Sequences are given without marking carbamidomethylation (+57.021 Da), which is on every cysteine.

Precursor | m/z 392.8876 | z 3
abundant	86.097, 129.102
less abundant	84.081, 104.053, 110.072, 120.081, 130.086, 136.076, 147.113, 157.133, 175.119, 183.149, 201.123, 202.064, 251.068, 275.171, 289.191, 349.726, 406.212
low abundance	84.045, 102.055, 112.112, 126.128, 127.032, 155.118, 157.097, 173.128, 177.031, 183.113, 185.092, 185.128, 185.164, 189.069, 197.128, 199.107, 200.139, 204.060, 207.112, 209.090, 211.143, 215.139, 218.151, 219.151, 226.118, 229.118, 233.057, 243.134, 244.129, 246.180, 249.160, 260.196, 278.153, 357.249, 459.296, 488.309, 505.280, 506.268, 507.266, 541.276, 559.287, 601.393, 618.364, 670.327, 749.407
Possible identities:
1) AIDKMIVMGAK [99%]
Elemental formula: C51H93N13O14S2; Calculated mass: 1175.6406 Da; Precursor mass error: +0.3 ppm; Matched intensity: 55%; Neutral mass: 1175.641 Da; Order not shown by the fragments: A1-I2, D3-K4
Explained peaks: imm. K-NH3 = 84.081, imm. L/I = 86.097, imm. M = 104.053, y1-H2O = 129.102, y1-NH3 = 130.086, y1 = 147.113, a2 = 157.133, b2 = 185.128, internal MG = 189.069, y2-H2O = 200.139, y2-NH3 = 201.123, y2 = 218.151, internal ID = 229.118, internal DK = 244.129, y3 = 275.171, y4 = 406.212, y5 = 505.280, b10-NH3²⁺ = 507.266, b5-H2O = 541.276, b5 = 559.287, y6 = 618.364, y7 = 749.407

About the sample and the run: The enzyme used for digestion was trypsin. Instrument: Q Exactive; fragmentation: HCD.